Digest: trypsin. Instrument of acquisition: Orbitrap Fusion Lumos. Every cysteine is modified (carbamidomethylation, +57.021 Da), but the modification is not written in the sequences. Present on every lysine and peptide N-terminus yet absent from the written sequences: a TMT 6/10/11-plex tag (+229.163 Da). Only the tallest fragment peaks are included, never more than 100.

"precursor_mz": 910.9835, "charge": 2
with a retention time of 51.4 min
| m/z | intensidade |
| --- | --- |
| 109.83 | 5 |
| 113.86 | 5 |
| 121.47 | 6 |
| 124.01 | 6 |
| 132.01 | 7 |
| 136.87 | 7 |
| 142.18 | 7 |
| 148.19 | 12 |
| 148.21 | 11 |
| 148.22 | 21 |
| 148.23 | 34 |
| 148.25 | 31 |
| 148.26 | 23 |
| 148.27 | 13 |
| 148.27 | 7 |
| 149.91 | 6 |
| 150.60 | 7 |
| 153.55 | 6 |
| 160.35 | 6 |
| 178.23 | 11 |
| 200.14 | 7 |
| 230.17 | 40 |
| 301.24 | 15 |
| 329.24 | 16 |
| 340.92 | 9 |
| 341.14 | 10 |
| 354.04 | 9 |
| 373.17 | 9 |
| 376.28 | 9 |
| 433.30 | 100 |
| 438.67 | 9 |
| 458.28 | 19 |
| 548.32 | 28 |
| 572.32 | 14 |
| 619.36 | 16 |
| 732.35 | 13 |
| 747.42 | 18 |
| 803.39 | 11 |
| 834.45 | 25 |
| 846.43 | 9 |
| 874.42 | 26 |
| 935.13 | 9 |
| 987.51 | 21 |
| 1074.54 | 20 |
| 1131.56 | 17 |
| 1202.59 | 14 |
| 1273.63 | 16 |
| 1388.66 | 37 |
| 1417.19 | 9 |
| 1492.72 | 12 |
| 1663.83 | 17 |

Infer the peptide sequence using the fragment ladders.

The neutral mass calculated from the precursor m/z 910.9835 and charge 2+ is 1819.952 Da.

y series read C-terminus first; origin at water plus a proton (19.018):
y1 376.28: +357.26 = K(+229.16)
y2 433.30: +57.02 = G
y3 548.32: +115.02 = a gap consistent with D
y4 619.36: +71.04 = A
y? 747.42: +128.06 = a gap that could be Q, or A + G
y? 834.45: +87.03 = S
y? 1492.72: +658.27 = an open gap
From: last y ion; to: whole peptide (MH+); difference: 328.24 = V with the terminal +229.16

b-ion series, N-terminus onward, starting at 1.007 (a proton):
b1 329.24: +328.23 = V with the terminal +229.16
b2 458.28: +129.04 = E
b3 572.32: +114.04 = N
b4 732.35: +160.03 = C(+57.02)
b5 803.39: +71.04 = A
b6 874.42: +71.03 = A
b7 987.51: +113.09 = L/I
b8 1074.54: +87.03 = S
b9 1131.56: +57.02 = G
b10 1202.59: +71.03 = A
b11 1273.63: +71.04 = A
b12 1388.66: +115.03 = a gap consistent with D
Whole peptide (MH+, less water) minus the last b ion: 414.29 = a gap that could be G + K(+229.16)

What the steps support is VENCAALSGAA{115.03}GK; they leave the rest open. L = Leu or Ile.

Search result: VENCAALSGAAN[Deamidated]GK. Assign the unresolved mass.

115.03: N[Deamidated], 115.027 by calculation
The whole peptide comes to 1819.950 Da, against 1819.952 measured.

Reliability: 0.99
Assigned peaks: 376.28 [y1 +K], 433.30 [y2 +G], 548.32 [y3 +N[Deamidated]], 619.36 [y4 +A], 747.42 [y6 +GA], 834.45 [y7 +S], 1492.72 [y13], 329.24 [b1 +V], 458.28 [b2 +E], 572.32 [b3 +N], 732.35 [b4 +C], 803.39 [b5 +A], 874.42 [b6 +A], 987.51 [b7 +L], 1074.54 [b8 +S], 1131.56 [b9 +G], 1202.59 [b10 +A], 1273.63 [b11 +A], 1388.66 [b12 +N[Deamidated]], 301.24 [a1], 846.43 [a6], 230.17 [intact tag]